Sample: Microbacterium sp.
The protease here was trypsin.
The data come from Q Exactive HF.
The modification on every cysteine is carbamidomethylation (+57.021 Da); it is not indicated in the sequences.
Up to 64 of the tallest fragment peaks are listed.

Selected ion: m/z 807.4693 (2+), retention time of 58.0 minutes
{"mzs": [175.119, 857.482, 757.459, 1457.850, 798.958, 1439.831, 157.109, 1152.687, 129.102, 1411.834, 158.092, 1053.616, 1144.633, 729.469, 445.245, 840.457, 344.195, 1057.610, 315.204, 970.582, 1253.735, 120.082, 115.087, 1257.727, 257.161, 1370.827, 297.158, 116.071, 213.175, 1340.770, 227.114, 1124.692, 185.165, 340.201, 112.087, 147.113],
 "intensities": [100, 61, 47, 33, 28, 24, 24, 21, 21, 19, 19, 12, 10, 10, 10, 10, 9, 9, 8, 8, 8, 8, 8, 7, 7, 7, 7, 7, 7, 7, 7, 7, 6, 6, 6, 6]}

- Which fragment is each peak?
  {"175.12": "y1 +R", "857.48": "y9", "970.58": "y10 +I", "1057.61": "y11 +S", "1144.63": "y12 +S", "1257.73": "y13 +L", "1370.83": "y14 +L", "1457.85": "y15 +S", "757.46": "b7", "1053.62": "b11", "1152.69": "b12 +V", "1253.74": "b13 +T", "1340.77": "b14 +S", "1439.83": "b15 +V", "157.11": "y1-H2O", "158.09": "y1-NH3", "257.16": "y2-NH3", "344.20": "y3-NH3", "445.25": "y4-NH3", "840.46": "y9-NH3", "227.11": "b2-NH3", "340.20": "b3-NH3", "729.47": "a7", "1124.69": "a12", "1411.83": "a15", "798.96": "precursor-NH3^2+", "297.16": "int PGAA", "112.09": "immonium R-NH3"}

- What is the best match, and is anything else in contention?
  RSLLSSIPGAAVTSVR
Estimated confidence: 99%

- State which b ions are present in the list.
  b7, b11, b12, b13, b14 and b15.

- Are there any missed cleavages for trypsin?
  1 missed, following R1.